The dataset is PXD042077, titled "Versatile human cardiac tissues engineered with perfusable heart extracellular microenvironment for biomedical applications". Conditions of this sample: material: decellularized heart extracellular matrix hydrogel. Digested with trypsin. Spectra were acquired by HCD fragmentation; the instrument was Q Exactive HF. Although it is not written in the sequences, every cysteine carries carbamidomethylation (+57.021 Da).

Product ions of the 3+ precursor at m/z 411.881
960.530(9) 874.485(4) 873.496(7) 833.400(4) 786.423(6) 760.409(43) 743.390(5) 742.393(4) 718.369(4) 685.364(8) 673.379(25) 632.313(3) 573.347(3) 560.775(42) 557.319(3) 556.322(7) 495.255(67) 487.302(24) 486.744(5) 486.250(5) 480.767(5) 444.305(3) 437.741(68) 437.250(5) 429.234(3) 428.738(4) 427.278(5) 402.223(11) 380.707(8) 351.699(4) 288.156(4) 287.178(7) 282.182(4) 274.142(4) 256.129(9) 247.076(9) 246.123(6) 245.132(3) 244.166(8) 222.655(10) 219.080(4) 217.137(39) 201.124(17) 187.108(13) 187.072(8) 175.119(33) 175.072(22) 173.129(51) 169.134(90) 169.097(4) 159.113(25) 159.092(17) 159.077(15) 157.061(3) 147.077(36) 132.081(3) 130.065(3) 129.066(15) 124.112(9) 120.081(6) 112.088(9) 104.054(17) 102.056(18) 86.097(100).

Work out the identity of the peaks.
175.119 y1
444.305 y3
222.655 y3++
573.347 y4
287.178 y4++
351.699 y5++
402.223 y6++
437.741 y7++
495.255 y8++
560.775 y9++
245.132 b2
427.278 y3-NH3
556.322 y4-NH3
685.364 y5-NH3
428.738 y7-H2O++
486.250 y8-H2O++
486.744 y8-NH3++
217.137 a2
159.077 int(DA-CO)
187.072 int(DA)
219.080 int(MD-CO)
247.076 int(MD)
86.097 L/I immonium
102.056 E immonium
104.054 M immonium
112.088 R-NH3 immonium

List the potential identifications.
LMDATEELRR
How sure: secure, 99%
Other contenders: -

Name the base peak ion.
The peak at m/z 86.097 comes from L/I immonium, that is, the immonium ion of leucine or isoleucine.

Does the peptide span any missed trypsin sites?
Yes; the enzyme missed 1, after R9.

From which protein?
Laminin subunit beta-2 (LAMB2, A0A8D0Q8X1), residues 1346 to 1355; number of other genes with the same peptide: 17.